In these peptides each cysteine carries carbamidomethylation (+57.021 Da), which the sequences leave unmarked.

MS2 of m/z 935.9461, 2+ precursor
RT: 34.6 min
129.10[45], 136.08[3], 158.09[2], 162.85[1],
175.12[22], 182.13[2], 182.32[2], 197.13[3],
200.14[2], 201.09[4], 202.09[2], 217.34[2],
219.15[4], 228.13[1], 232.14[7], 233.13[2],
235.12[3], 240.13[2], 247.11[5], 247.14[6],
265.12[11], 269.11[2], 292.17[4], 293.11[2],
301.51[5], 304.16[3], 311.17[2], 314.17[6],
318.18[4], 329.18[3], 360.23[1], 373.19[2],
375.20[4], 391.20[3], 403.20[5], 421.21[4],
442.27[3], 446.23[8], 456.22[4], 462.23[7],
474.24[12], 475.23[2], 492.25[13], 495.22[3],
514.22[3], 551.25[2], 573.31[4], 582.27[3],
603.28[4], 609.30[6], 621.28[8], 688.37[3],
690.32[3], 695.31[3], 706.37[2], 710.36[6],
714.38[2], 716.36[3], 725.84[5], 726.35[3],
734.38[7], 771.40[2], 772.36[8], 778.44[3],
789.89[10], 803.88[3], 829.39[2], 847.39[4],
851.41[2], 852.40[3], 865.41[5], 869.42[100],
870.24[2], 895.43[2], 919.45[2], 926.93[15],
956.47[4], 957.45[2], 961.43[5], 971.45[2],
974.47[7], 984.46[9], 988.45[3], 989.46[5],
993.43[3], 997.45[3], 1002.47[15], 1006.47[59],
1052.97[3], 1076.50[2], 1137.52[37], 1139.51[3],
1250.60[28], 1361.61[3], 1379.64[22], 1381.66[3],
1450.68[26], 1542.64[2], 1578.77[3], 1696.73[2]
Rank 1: EYKAELMHPYYAAER (very high)
PTMs: none | Monoisotopic mass: 1869.8720 Da | Mass error: +3.0 ppm | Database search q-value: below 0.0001
Interpreted peaks:
ion	m/z
Y immonium	136.08
y1-17	158.09
y1	175.12
int(KA)	200.14
int(AE)	201.09
int(HP)	235.12
a2	265.12
int(MH)	269.11
int(YK)	292.17
b2	293.11
y2	304.16
int(KAE-18)	311.17
int(AEL)	314.17
int(KAE)	329.18
y3	375.20
b3-18	403.20
b3	421.21
int(KAEL)	442.27
y4	446.23
b4-18	474.24
b4	492.25
y8-17^2+	495.22
b5-18	603.28
y5	609.30
b5	621.28
y11^2+	690.32
a6	706.37
b6-18	716.36
y12^2+	725.84
b6	734.38
y6	772.36
y13^2+	789.89
b7-18	847.39
y7-18	851.41
y7-17	852.40
b7	865.41
y7	869.42
precursor-18^2+	926.93
a8	974.47
b8-18	984.46
y8-18	988.45
y8-17	989.46
b8	1002.47
y8	1006.47
y9	1137.52
y10	1250.60
y11-18	1361.61
y11	1379.64
y12	1450.68
y13	1578.77

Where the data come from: Species of origin: Streptomyces peucetius subsp. caesius. Proteins were proteolysed with trypsin. Instrument = Q Exactive HF; fragmentation = HCD.